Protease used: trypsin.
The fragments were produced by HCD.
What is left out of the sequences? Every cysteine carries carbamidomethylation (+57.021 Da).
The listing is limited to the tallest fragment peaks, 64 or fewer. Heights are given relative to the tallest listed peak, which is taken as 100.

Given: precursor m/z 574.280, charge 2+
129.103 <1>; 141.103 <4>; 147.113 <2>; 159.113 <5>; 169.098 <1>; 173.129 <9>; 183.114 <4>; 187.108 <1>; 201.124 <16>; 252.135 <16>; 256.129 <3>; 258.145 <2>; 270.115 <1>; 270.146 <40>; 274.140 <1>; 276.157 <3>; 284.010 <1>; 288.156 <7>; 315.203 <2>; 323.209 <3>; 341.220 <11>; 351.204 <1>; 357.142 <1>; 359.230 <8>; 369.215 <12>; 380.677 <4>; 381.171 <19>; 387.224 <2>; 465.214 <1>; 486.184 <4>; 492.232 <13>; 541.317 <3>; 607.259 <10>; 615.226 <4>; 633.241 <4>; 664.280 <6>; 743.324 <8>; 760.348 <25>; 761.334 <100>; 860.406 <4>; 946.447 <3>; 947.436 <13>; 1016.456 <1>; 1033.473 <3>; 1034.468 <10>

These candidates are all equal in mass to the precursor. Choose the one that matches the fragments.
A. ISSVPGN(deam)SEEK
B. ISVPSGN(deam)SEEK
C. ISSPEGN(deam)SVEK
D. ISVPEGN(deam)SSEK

Candidate A: ISSVPGN(deam)SEEK.

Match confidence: 99%
Identified fragments:
- y1-H2O, 129.103
- y1, 147.113
- SV-CO internal, 159.113
- SV-H2O internal, 169.098
- a2, 173.129
- b2-H2O, 183.114
- SV internal, 187.108
- b2, 201.124
- SSV-H2O internal, 256.129
- y2-H2O, 258.145
- b3-H2O, 270.146
- SSV internal, 274.140
- y2, 276.157
- b3, 288.156
- PGN(deam)S internal, 357.142
- a4, 359.230
- b4-H2O, 369.215
- y7²⁺, 381.171
- b4, 387.224
- y9-H2O²⁺, 465.214
- PGN(deam)SE internal, 486.184
- y4, 492.232
- y5, 607.259
- PGN(deam)SEE internal, 615.226
- y6, 664.280
- y7-H2O, 743.324
- y7, 761.334
- y8, 860.406
- y9, 947.436
- y10-H2O, 1016.456
- y10, 1034.468